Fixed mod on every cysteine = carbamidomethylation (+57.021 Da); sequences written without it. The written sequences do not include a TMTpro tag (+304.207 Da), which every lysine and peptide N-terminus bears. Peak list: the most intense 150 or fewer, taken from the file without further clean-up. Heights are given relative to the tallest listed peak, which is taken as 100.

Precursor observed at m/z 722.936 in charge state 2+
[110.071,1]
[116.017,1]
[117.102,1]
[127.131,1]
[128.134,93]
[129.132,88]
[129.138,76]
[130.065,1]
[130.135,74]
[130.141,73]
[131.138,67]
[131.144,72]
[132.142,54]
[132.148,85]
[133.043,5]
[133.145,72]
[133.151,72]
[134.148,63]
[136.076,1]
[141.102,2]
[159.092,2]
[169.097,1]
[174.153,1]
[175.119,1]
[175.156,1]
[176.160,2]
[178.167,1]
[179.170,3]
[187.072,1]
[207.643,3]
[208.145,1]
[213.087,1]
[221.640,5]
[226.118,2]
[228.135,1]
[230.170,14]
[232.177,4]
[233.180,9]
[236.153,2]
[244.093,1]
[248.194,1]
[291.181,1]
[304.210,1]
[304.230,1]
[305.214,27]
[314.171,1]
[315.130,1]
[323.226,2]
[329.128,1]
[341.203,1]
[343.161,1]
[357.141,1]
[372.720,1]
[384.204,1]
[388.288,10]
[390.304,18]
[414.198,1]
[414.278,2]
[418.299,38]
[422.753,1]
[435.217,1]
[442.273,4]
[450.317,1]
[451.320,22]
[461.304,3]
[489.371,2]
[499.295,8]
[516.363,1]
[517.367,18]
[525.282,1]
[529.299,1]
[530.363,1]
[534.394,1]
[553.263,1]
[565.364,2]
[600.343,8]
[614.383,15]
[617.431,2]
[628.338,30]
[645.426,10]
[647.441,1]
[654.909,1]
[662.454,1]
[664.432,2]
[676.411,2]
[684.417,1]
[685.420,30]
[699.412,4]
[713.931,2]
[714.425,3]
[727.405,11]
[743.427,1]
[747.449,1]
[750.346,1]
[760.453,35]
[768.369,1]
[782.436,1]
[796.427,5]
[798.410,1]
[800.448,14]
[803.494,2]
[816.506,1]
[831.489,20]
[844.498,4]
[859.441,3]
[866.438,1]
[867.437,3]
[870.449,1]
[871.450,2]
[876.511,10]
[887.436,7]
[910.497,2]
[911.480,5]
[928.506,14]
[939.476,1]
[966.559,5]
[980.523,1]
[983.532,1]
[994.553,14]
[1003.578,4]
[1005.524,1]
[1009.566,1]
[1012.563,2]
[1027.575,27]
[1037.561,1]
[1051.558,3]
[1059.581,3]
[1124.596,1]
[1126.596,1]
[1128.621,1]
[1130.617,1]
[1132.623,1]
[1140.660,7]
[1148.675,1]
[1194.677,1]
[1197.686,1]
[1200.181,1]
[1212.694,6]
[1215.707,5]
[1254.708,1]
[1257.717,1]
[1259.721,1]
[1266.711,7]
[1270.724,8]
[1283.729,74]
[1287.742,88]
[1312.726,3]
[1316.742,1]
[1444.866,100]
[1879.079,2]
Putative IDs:
  IVQDAYK | 0.99
Calculated monoisotopic mass: 1443.8583 Da
Matched intensity: 75%
Cleavages seen: 6 of 6
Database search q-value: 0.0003
Order taken from the database: none
Peak identities:
* 1444.866 = precursor
* 128.134 = reporter
* 129.132 = reporter
* 132.148 = reporter
* 129.138 = reporter
* 130.135 = reporter
* 130.141 = reporter
* 131.144 = reporter
* 133.151 = reporter
* 133.145 = reporter
* 131.138 = reporter
* 134.148 = reporter
* 132.142 = reporter
* 418.299 = b1
* 760.453 = b4
* 685.420 = y3
* 1027.575 = y6
* 305.214 = cleaved tag
* 451.320 = y1
* 831.489 = b5
* 517.367 = b2
* 390.304 = a1
* 614.383 = y2
* 928.506 = y5
* 994.553 = b6
* 800.448 = y4
* 645.426 = b3
* 911.480 = y5-NH3
* 966.559 = a6
* 714.425 = precursor-NH3++
* 910.497 = y5-H2O
* 489.371 = a2
* 713.931 = precursor-H2O++
* 617.431 = a3
* 803.494 = a5
* 743.427 = b4-NH3
* 343.161 = internal-VQD
* 136.076 = Imm-Y
* 1009.566 = y6-H2O
* 127.131 = reporter
* 414.198 = internal-VQDA
* 782.436 = y4-H2O
* 315.130 = internal-QDA

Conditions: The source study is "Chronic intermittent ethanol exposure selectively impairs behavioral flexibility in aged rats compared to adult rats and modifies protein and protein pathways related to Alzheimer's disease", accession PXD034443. Organism: Rattus norvegicus. The sample: material: hippocampus; time: aged (70 weeks old at start); tmt mix: ethanol gavage and water gavage rats; fraction: 7. The peptides come from proteins digested with trypsin. Instrument used: Q Exactive HF.